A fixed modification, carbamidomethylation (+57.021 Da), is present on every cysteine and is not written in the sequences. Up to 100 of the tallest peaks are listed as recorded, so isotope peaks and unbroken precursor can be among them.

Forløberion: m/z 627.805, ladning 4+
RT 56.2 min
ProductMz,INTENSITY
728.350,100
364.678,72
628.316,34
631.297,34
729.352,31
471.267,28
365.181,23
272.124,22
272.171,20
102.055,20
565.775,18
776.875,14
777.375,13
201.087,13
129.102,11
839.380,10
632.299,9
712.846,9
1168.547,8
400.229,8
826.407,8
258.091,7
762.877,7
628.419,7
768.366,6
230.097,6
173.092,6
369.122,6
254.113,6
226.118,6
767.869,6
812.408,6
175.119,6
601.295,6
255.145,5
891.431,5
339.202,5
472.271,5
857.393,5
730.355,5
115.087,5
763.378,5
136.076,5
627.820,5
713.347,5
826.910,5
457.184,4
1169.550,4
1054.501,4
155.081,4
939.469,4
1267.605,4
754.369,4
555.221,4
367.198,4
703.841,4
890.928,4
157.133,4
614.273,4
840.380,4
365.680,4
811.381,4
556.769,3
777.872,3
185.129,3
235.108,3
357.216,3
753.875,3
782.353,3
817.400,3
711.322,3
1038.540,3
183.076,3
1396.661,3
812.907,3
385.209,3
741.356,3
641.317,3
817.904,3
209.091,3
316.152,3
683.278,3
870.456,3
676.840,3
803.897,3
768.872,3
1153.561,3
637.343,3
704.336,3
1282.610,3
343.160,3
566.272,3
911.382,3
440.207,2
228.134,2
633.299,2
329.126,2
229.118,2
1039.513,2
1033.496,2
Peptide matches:
1) EAALNDKKPGPGMN[Deamidated]GAVEPCAQPR | 85%
2) something unlisted | 15%
Modifications: deamidation on N14 | Calculated mass: 2507.1897 Da | Share of listed intensity explained: 74% | Cleavages seen: 14 of 23 | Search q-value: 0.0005 | Species: Mus musculus | Precursor neutral mass: 2507.191 Da | Order taken from the database: E1-A2, N5-D6, K7-N14
Fragment matches: 102.055 a1, 155.081 int. PG, 157.133 int. AL-CO, 173.092 a2, 175.119 y1, 183.076 b2-H2O, 185.129 int. AL, 201.087 b2, 226.118 int. QP, 228.134 int. LN, 229.118 int. VE, 230.097 int. PC-CO, 254.113 b3-H2O, 255.145 y2-NH3, 258.091 int. PC, 272.124 b3, 272.171 y2, 316.152 y5++, 329.126 int. PCA, 343.160 int. LND, 364.678 y6++, 365.181 y6++ isotope, 365.680 y6++ 2nd isotope, 367.198 b4-H2O, 385.209 b4, 400.229 y3, 457.184 int. PCAQ, 471.267 y4, 472.271 y4 isotope, 555.221 int. PGPGMN[Deamidated], 614.273 b6, 631.297 y5, 632.299 y5 isotope, 633.299 y5 2nd isotope, 703.841 b14-H2O++, 704.336 b14-H2O++ isotope, 711.322 y6-NH3, 712.846 b14++, 713.347 b14++ isotope, 728.350 y6, 729.352 y6 isotope, 730.355 y6 2nd isotope, 741.356 b15++, 767.869 b16-H2O++, 768.366 b16-NH3++, 768.872 b16-NH3++ isotope, 776.875 b16++, 777.375 b16++ isotope, 777.872 b16++ 2nd isotope, 817.400 b17-H2O++, 817.904 b17-H2O++ isotope, 826.407 b17++, 826.910 b17++ isotope, 839.380 y7-H2O, 840.380 y7-H2O isotope, 857.393 y7, 890.928 b18++, 891.431 b18++ isotope

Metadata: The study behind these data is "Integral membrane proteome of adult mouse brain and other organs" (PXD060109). Organism: Mus musculus. Recorded for this sample: genotype: wild type; material: kidney; extract: integral membrane fraction (carbonate-extracted); time: adult. The proteins were cleaved with trypsin.